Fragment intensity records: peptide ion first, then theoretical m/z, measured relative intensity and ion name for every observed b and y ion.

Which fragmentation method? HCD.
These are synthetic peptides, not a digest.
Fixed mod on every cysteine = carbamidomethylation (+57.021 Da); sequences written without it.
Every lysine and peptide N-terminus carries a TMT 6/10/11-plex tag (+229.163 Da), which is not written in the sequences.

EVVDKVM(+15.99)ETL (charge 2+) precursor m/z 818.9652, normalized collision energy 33
(672.377,100.0%) b(4)
(564.855,70.0%) b(6)^2
(359.213,60.0%) b(1)
(702.894,60.0%) b(8)^2
(753.418,60.0%) b(9)^2
(458.281,40.0%) b(2)
(515.321,30.0%) b(5)^2
(557.350,30.0%) b(3)
(638.373,30.0%) b(7)^2
(965.554,30.0%) y(6)

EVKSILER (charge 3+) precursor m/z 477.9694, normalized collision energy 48
(175.119,100.0%) y(1)
(451.789,47.0%) b(4)^2
(359.213,42.0%) b(1)
(408.273,29.0%) b(3)^2
(458.281,20.0%) b(2)
(508.331,12.0%) b(5)^2
(617.362,11.0%) y(5)
(304.162,10.0%) y(2)
(417.246,6.0%) y(3)
(530.330,5.0%) y(4)
(537.348,5.0%) y(7)^2
(487.813,2.0%) y(6)^2
(564.873,2.0%) b(6)^2
(629.395,2.0%) b(7)^2

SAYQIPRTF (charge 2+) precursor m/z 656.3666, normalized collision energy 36
(679.361,100.0%) b(4)
(792.445,46.0%) b(5)
(551.303,31.0%) b(3)
(523.303,28.0%) b(7)^2
(520.288,26.0%) y(4)
(995.531,18.0%) y(8)
(388.239,15.0%) b(2)
(317.202,14.0%) b(1)
(924.494,12.0%) y(7)
(573.827,8.0%) b(8)^2
(633.372,8.0%) y(5)
(761.430,8.0%) y(6)
(267.134,6.0%) y(2)
(166.086,4.0%) y(1)
(423.235,1.0%) y(3)

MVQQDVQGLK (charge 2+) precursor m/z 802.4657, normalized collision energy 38
(361.211,100.0%) b(1)
(831.423,91.0%) b(5)
(376.276,68.0%) y(1)
(460.279,56.0%) b(2)
(546.381,56.0%) y(3)
(773.508,44.0%) y(5)
(588.338,42.0%) b(3)
(674.440,37.0%) y(4)
(930.492,21.0%) b(6)
(716.396,18.0%) b(4)
(888.535,17.0%) y(6)
(1058.550,15.0%) b(7)
(1016.594,14.0%) y(7)
(489.360,13.0%) y(2)
(1115.572,13.0%) b(8)
(1144.652,11.0%) y(8)
(1243.721,9.0%) y(9)
(1228.656,5.0%) b(9)

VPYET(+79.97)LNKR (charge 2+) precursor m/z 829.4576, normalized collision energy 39
(329.239,100.0%) b(1)
(759.504,17.0%) y(4)
(175.119,16.0%) y(1)
(718.397,5.0%) b(4)
(532.377,4.0%) y(2)
(589.355,4.0%) b(3)
(646.420,4.0%) y(3)
(426.291,2.0%) b(2)
(665.342,2.0%) y(8)^2

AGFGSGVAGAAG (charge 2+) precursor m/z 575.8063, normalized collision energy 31
(706.372,100.0%) b(6)
(805.441,61.7%) b(7)
(147.076,38.3%) y(2)
(933.499,38.3%) b(9)
(876.478,26.6%) b(8)
(1004.536,17.0%) b(10)
(505.297,13.8%) b(3)
(562.319,10.6%) b(4)
(218.114,8.5%) y(3)
(649.351,8.5%) b(5)
(346.172,7.4%) y(5)
(275.135,4.3%) y(4)
(301.207,3.2%) b(1)
(358.229,2.1%) b(2)

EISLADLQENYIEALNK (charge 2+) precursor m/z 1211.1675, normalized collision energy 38
(858.477,100.0%) b(6)
(359.213,75.0%) b(1)
(559.329,58.0%) b(3)
(490.319,48.0%) y(2)
(472.297,45.0%) b(2)
(376.276,39.0%) y(1)
(674.440,39.0%) y(4)
(672.413,37.0%) b(4)
(603.403,31.0%) y(3)
(803.482,31.0%) y(5)
(743.450,29.0%) b(5)
(971.561,21.0%) b(7)
(1099.620,21.0%) b(8)
(916.567,15.0%) y(6)
(1193.673,11.0%) y(8)
(1228.662,11.0%) b(9)
(1342.705,10.0%) b(10)
(1079.630,9.0%) y(7)
(1322.715,9.0%) y(9)
(1563.858,6.0%) y(11)
(1450.774,5.0%) y(10)
(1505.769,5.0%) b(11)
(1618.853,3.0%) b(12)

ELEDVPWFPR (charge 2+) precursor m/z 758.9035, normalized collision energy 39
(716.366,100.0%) b(4)
(801.441,76.8%) y(6)
(815.435,51.2%) b(5)
(359.213,37.2%) b(1)
(702.372,29.1%) y(5)
(272.172,24.4%) y(2)
(175.119,15.1%) y(1)
(601.339,12.8%) b(3)
(472.297,10.5%) b(2)
(916.468,8.1%) y(7)
(1098.567,8.1%) b(7)
(1158.594,8.1%) y(9)
(419.240,7.0%) y(3)
(912.488,7.0%) b(6)
(1045.510,5.8%) y(8)
(1245.635,3.5%) b(8)
(605.319,2.3%) y(4)

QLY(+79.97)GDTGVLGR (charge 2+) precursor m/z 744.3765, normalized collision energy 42
(602.362,100.0%) y(6)
(358.229,74.0%) b(1)
(175.119,62.0%) y(1)
(471.313,32.0%) b(2)
(232.140,24.0%) y(2)
(886.391,24.0%) b(5)
(345.224,20.0%) y(3)
(501.314,16.0%) y(5)
(1044.460,16.0%) b(7)
(714.343,13.0%) b(3)
(774.410,10.0%) y(8)
(771.364,9.0%) b(4)
(1130.524,8.0%) y(10)
(444.293,7.0%) y(4)
(1143.528,7.0%) b(8)
(1017.440,6.0%) y(9)
(717.389,5.0%) y(7)
(987.439,4.0%) b(6)